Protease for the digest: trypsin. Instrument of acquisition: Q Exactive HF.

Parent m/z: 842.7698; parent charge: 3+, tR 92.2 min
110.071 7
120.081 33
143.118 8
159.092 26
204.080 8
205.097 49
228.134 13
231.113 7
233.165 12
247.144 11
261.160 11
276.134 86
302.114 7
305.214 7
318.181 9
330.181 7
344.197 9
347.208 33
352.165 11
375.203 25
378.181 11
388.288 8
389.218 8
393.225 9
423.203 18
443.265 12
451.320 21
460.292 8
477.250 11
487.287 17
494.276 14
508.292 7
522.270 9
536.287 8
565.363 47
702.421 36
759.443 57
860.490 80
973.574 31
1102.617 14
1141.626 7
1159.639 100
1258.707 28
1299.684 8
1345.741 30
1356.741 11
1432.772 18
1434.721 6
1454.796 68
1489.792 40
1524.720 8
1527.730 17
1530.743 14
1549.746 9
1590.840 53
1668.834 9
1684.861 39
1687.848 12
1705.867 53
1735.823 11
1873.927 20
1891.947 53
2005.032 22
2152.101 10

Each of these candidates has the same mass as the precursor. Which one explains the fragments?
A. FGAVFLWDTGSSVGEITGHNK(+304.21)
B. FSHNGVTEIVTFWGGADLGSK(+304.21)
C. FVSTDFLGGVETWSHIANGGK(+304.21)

A. Ion matches (b and y): 22 for A, 1 for B and 3 for C.

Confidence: 0.99
Assigned peaks:
1159.64	y8
276.13	b3
860.49	y5
759.44	y4
1705.87	y14
1891.95	y15
1590.84	y13
205.10	b2
565.36	y2
1489.79	y12
702.42	y3
347.21	a4
120.08	imm. F
973.57	y6
1345.74	y10
1258.71	y9
159.09	imm. W
375.20	b4
2005.03	y16
451.32	y1
1873.93	y15-H2O
1432.77	y11
487.29	y6++
1102.62	y7
494.28	a5
228.13	internal-GAV
1687.85	y14-H2O
233.17	internal-FL-CO
247.14	internal-VF
261.16	internal-FL
2152.10	y17
318.18	internal-AVF
522.27	b5
305.21	intact tag
302.11	internal-WD
1141.63	y8-H2O
110.07	imm. H